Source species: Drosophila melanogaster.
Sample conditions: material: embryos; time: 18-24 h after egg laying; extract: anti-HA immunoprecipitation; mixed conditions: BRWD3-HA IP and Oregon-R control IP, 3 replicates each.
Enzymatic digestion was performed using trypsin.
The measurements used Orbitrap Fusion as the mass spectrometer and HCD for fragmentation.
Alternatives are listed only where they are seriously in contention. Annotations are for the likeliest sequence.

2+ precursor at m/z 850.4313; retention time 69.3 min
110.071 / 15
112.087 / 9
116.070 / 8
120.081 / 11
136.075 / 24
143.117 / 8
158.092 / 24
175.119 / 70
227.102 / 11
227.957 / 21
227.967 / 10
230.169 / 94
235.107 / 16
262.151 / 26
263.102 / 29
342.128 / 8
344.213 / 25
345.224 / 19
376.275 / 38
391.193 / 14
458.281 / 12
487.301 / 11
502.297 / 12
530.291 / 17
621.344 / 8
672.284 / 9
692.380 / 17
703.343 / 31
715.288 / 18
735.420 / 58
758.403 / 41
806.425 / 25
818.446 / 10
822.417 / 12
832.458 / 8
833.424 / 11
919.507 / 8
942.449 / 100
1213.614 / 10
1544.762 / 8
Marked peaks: 175.12 is y1, 262.15 is y2, 391.19 is y3, 942.45 is y8, 344.21 is b1, 530.29 is b2, 758.40 is b4, 158.09 is y1-NH3, 715.29 is y6-NH3, 502.30 is a2, 342.13 is int. PED, 112.09 is immonium R-NH3, 230.17 is whole tag
Call: [+229.1629]-NWIDPLPEDESR, probability 99%
Modified residues: a TMT 6/10/11-plex tag on the N-terminus
Chemical formula: C72[13C]4H115N18[15N]O25
Error: +3.8 ppm
Source protein: ATP-dependent RNA helicase DHX8 (pea, A1Z9L3)
Location: 529-540
Order not shown by the fragments: I3-D4, P5-D9